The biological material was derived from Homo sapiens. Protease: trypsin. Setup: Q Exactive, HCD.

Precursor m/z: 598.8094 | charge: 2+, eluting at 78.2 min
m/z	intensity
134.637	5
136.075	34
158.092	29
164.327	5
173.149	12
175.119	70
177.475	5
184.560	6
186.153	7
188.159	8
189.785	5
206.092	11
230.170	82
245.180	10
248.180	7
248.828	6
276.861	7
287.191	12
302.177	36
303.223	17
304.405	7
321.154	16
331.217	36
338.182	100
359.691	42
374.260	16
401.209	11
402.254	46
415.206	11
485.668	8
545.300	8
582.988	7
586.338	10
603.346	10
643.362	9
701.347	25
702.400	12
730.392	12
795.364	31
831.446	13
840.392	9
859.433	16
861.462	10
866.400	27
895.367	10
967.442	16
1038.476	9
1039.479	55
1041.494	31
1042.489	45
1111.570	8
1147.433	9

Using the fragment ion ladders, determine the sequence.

The uncharged mass of the precursor at m/z 598.8094 (2+) is 1195.604 Da.

y ladder (C-terminus first), start = water + proton (19.018):
y1 175.119: +156.101 = R
y2 338.182: +163.063 = Y
y 795.364: +457.182 = a gap, left open
y 866.400: +71.036 = A
Difference between MH+ and the last y ion: 330.21 = T with the terminal +229.16

From the N-terminus, the b series, with one proton (1.007) as its origin:
b1 331.217: +330.210 = T with the terminal +229.16
b2 402.254: +71.037 = A
b4 586.338: +184.084 = maybe P + S; order not shown
b5 643.362: +57.024 = G
b6 730.392: +87.030 = S
b7 859.433: +129.041 = E
Gap from the last b ion to MH+ - H2O: 319.17 = maybe R + Y; order not shown

So far the sequence reads (+229.16)-TA[gap 184.084]GSEYR, with masses in place of the unread parts.

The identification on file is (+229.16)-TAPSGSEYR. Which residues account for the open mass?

PS weighs 184.085, for the gap of 184.084.
The peptide's calculated mass is 1195.604 Da.

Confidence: high, 99%
Peaks accounted for: 175.119 (y1+), 338.182 (y2+), 795.364 (y7+), 866.400 (y8+), 331.217 (b1+), 402.254 (b2+), 586.338 (b4+), 643.362 (b5+), 730.392 (b6+), 859.433 (b7+), 158.092 (y1-NH3+), 321.154 (y2-NH3+), 303.223 (a1+), 374.260 (a2+), 702.400 (a6+), 136.075 (Imm-Y), 230.170 (tag ion)